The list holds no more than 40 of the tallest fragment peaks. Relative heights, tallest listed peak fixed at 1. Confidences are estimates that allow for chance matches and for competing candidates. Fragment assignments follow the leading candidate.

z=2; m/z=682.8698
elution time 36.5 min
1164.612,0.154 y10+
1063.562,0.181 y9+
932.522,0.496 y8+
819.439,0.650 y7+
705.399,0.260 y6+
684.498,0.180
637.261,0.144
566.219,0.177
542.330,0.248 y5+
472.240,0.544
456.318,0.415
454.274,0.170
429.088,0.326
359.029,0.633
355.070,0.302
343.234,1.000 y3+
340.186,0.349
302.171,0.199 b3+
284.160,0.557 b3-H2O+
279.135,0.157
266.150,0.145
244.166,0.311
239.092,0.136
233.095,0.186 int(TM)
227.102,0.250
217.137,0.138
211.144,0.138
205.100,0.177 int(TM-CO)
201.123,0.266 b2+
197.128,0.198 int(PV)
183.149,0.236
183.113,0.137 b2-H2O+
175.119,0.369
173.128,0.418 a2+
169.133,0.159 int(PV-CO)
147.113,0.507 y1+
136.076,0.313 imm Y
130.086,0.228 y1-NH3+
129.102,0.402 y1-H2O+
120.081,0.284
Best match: LSTMINYAQPVK 99%
Mods: none | Theoretical neutral mass: 1363.7170 Da | Precursor mass error: +5.9 ppm | Share of listed intensity explained: 55% | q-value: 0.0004 | Protein match: 1-phosphatidylinositol 4,5-bisphosphate phosphodiesterase beta-4 (PLCB4, Q15147) | Organism: Homo sapiens | Measured neutral mass: 1363.725 Da | Peptide ends: one end was not made by the enzyme | Residues whose order the peaks leave open: L1-S2, A8-Q9, P10-V11

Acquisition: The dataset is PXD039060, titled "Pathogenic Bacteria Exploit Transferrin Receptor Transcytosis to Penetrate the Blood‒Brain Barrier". The sample material stems from Homo sapiens. Sample conditions: strain: HBMEC (human brain microvascular endothelial cells). The digesting enzyme was trypsin. Mass spectrometer Q Exactive HF, fragmentation HCD.